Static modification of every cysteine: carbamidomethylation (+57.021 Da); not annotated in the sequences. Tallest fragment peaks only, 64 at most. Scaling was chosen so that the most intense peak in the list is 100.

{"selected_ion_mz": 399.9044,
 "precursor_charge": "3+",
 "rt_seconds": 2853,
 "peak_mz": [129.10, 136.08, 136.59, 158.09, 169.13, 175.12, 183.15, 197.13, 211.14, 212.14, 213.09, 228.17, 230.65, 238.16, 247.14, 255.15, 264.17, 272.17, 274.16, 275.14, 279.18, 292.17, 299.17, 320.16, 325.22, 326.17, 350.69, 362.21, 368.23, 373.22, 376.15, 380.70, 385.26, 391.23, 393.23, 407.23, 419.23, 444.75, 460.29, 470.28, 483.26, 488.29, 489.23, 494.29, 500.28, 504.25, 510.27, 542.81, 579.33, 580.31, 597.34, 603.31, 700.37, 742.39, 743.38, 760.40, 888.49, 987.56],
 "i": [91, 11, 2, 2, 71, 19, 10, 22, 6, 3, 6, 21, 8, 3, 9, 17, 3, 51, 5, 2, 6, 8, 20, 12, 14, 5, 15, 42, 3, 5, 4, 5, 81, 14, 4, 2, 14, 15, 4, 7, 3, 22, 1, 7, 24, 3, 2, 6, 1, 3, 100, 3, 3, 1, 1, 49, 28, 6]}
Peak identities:
ion	m/z
imm. Y	136.08
y2^2+	136.59
y1-NH3	158.09
int(PV-CO)	169.13
y1	175.12
a2	183.15
int(PV)	197.13
b2	211.14
int(PD)	213.09
int(VK)	228.17
y2-NH3	255.15
int(KY-CO)	264.17
y2	272.17
int(KY)	292.17
y5^2+	299.17
int(PVK)	325.22
int(PDL)	326.17
y9^3+	362.21
y3-NH3	368.23
int(YPD)	376.15
y6^2+	380.70
y3	385.26
int(VKY)	391.23
b7^2+	407.23
y7^2+	444.75
y4-NH3	483.26
int(PVKY)	488.29
int(YPDL)	489.23
y8^2+	494.29
y4	500.28
int(KYPD)	504.25
y9^2+	542.81
y5-H2O	579.33
y5-NH3	580.31
y5	597.34
int(PVKYPD)	700.37
y6-H2O	742.39
y6-NH3	743.38
y6	760.40
y7	888.49
y8	987.56
Peptide call: LPVKYPDLPR
Reliability: 99%
Not ruled out: n/a
Formula: C57H92N14O14
Theoretical neutral mass: 1196.6917 Da
Error: -0.3 ppm
Explained intensity: 79%
Backbone bonds with an ion: 9 of 9
Protein match: Phosphatidylinositol 3-kinase catalytic subunit type 3 (PIK3C3, Q8NEB9)
Residues: 93-102
Precursor neutral mass: 1196.691 Da
Residues the ladder does not order: none

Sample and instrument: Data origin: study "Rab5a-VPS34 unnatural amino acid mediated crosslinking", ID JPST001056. Sample species: Homo sapiens. The sample: material: SDS-PAGE gel band of crosslinked product (~126 kDa); treatment: crosslinking with Rab5a(Q79L)-GTP carrying BrCO6K at position 84; crosslinking partner: VPS34 complex II. Digested with trypsin. Note that the instrument was Orbitrap Fusion Lumos.